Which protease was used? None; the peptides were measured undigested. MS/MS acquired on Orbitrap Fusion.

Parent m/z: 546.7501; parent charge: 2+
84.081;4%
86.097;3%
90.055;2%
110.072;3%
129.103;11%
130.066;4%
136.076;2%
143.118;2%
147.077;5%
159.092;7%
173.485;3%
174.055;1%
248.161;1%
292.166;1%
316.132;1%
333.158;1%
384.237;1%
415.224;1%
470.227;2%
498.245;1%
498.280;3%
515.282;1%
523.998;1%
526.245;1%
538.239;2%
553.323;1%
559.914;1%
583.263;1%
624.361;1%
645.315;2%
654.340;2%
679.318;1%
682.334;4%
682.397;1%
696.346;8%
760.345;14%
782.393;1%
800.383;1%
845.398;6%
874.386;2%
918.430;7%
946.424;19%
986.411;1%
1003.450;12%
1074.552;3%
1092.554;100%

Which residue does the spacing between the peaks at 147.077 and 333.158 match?
Taking the difference yields 186.081, in agreement with tryptophan (W), residue mass 186.079.

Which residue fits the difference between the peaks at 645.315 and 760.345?
Measured gap 115.030 versus residue mass 115.027: a match to aspartate (D).

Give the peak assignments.
y1 +A = 90.055, y2 +G = 147.077, y3 +W = 333.158, b3 +RLN = 384.237, b4 +N = 498.280, b5 +M[Oxidation] = 645.315, b6 +D = 760.345, b7 +W = 946.424, b8 +G = 1003.450, b6-CH4SO = 696.346, b8-NH3 = 986.411, a7 = 918.430, parent-NH3++ = 538.239, imm. L/I = 86.097, imm. W = 159.092

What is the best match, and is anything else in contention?
RLNNM[Oxidation]DWGA - very strong

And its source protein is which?
Pericentriolar material 1 protein (PCM1, Q15154), residues 28 to 36.

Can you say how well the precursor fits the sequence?
Calc. m/z 546.7482, error +3.5 ppm.

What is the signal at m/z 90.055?
Assignment for m/z 90.055: y1, i.e. the last residue (A), charge 1+.